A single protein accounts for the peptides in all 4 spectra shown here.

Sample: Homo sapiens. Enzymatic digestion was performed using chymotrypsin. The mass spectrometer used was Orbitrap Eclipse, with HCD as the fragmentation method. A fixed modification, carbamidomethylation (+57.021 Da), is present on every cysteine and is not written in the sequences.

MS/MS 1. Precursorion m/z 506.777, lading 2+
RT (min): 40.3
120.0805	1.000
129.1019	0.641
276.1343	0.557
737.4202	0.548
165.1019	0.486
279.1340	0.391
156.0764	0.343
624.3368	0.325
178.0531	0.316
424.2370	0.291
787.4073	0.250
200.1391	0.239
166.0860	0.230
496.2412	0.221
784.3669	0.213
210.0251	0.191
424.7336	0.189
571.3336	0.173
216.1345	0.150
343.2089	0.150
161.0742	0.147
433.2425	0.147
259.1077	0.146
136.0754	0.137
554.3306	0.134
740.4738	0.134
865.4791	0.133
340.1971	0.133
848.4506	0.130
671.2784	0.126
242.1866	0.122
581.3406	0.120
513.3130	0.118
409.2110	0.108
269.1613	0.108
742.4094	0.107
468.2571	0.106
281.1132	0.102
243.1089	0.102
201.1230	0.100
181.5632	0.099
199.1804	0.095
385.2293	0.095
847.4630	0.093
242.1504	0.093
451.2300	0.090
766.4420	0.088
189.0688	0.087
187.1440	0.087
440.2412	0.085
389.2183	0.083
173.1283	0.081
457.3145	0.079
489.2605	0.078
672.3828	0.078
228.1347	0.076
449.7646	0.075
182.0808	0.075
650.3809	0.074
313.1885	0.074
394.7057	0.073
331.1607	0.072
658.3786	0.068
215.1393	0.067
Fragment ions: 120.0805 imm(F) | 276.1343 b2 | 737.4202 y6 | 624.3368 y5 | 424.2370 b7²⁺ | 166.0860 y1 | 496.2412 y4 | 424.7336 y7-NH3²⁺ | 433.2425 y7²⁺ | 259.1077 b2-NH3 | 865.4791 y7 | 848.4506 y7-NH3 | 409.2110 y3 | 281.1132 y2 | 847.4630 b7 | 389.2183 b3 | 457.3145 internal LKSK | 331.1607 internal SKD
Match: FQLKSKDF - confident

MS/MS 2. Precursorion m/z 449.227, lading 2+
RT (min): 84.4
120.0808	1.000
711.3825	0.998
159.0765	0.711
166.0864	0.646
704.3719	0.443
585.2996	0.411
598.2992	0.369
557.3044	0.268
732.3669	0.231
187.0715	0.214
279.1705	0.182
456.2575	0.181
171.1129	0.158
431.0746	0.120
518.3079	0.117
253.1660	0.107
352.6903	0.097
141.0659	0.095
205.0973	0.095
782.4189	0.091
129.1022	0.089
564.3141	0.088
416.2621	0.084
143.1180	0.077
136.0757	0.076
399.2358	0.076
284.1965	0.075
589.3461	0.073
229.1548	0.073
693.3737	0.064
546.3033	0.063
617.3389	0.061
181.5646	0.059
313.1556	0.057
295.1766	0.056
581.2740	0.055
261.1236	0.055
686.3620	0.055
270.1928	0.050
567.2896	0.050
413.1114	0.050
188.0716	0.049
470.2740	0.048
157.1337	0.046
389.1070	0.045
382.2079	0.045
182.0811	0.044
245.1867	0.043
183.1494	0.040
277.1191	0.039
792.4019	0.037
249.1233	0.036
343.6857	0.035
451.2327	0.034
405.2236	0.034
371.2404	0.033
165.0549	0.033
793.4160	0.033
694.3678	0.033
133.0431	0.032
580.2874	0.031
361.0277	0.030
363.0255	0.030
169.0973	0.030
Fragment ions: 120.0808 imm(F) | 711.3825 y5 | 159.0765 a2 | 166.0864 y1 | 704.3719 a6 | 585.2996 b5 | 598.2992 y4 | 557.3044 a5 | 732.3669 b6 | 187.0715 b2 | 456.2575 b4 | 782.4189 y6 | 399.2358 internal LRE | 693.3737 y5-H2O | 546.3033 internal LREF | 313.1556 y2 | 581.2740 y4-NH3 | 270.1928 internal LR | 567.2896 b5-H2O | 470.2740 internal ALRE | 277.1191 internal EF | 249.1233 internal EF-CO | 580.2874 y4-H2O
Match: DALREFF - confident

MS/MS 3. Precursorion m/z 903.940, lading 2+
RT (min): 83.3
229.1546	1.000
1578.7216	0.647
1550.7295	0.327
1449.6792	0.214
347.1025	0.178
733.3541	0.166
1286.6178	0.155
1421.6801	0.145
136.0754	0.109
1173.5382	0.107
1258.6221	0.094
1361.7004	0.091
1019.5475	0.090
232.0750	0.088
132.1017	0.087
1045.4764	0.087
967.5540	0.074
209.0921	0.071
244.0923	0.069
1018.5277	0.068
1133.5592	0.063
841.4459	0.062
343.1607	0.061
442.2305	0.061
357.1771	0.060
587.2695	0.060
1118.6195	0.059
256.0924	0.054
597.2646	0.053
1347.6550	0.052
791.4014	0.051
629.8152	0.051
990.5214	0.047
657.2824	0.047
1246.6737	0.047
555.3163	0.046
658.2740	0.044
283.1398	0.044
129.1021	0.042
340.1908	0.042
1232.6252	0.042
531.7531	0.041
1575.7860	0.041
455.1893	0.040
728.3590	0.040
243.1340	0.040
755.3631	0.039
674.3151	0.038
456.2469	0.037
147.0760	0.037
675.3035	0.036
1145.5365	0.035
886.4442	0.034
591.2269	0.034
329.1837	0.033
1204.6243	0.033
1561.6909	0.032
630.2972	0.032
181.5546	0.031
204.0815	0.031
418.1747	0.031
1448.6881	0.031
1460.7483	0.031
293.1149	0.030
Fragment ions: 229.1546 y2 | 1578.7216 b13 | 1550.7295 a13 | 1449.6792 b12 | 347.1025 b3 | 1286.6178 b11 | 1421.6801 a12 | 136.0754 imm(Y) | 1173.5382 b10 | 1258.6221 a11 | 1361.7004 y11 | 1019.5475 y8 | 232.0750 b2 | 132.1017 y1 | 1045.4764 b9 | 244.0923 internal DQ | 343.1607 internal VDQ | 442.2305 internal VDQV | 587.2695 b10²⁺ | 1118.6195 y9 | 1246.6737 y10 | 340.1908 y3-H2O | 1575.7860 y13 | 1145.5365 a10 | 329.1837 internal QVT | 1561.6909 b13-NH3 | 204.0815 a2 | 293.1149 internal YE
Match: ACDVDQVTRQLYEPL - confident

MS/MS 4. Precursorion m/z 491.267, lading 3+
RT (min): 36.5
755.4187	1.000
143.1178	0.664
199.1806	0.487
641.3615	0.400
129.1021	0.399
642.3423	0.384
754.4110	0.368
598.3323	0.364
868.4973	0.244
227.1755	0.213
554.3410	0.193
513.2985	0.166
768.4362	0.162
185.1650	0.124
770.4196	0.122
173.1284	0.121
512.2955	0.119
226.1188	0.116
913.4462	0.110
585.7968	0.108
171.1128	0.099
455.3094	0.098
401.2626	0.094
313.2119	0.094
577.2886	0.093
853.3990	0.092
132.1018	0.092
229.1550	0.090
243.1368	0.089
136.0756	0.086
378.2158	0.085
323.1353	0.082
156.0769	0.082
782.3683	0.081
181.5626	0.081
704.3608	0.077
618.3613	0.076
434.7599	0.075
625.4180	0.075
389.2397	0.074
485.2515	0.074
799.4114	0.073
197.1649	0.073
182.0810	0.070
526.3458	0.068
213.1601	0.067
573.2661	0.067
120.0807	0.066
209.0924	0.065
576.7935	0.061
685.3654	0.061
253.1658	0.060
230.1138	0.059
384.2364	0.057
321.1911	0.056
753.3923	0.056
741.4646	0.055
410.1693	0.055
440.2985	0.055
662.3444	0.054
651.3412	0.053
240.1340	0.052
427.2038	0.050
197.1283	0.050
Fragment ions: 143.1178 a2 | 642.3423 y11-H2O²⁺ | 554.3410 b5 | 768.4362 b7 | 585.7968 y10-H2O²⁺ | 171.1128 b2 | 132.1018 y1 | 243.1368 y2-H2O | 704.3608 y6 | 389.2397 y3 | 526.3458 a5 | 384.2364 internal IRN | 440.2985 b4 | 651.3412 y11²⁺
Match: GIIRNVDSNNKEL - confident

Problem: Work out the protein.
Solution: DNA-dependent protein kinase catalytic subunit (PRKDC, P78527).